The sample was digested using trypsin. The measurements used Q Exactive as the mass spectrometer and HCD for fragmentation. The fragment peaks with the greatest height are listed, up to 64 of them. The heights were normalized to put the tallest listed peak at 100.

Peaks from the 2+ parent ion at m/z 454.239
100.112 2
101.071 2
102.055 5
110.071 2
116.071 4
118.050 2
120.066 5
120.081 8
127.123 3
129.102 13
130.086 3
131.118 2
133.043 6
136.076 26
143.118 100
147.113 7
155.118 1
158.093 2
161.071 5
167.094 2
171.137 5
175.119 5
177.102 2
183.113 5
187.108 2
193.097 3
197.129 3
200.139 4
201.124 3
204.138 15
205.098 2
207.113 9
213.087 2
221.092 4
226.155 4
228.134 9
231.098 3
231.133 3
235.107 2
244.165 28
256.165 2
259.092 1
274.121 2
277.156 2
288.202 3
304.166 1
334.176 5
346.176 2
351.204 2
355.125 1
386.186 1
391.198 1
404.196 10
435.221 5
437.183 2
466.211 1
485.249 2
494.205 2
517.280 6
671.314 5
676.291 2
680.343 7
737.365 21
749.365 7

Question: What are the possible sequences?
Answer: (+57.02)-IGYLC(+57.02)PK 85%

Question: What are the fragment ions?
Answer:
147.113 y1
244.165 y2
404.196 y3
517.280 y4
680.343 y5
737.365 y6
228.134 b2
391.198 b3
129.102 y1-H2O
130.086 y1-NH3
226.155 y2-H2O
386.186 y3-H2O
143.118 a1
200.139 a2
193.097 int. GY-CO
221.092 int. GY
274.121 int. LC(+57.02)
277.156 int. YL
334.176 int. GYL
437.183 int. YLC(+57.02)
494.205 int. GYLC(+57.02)
133.043 immonium C(cam)
136.076 immonium Y

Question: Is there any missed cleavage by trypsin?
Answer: No missed cleavages.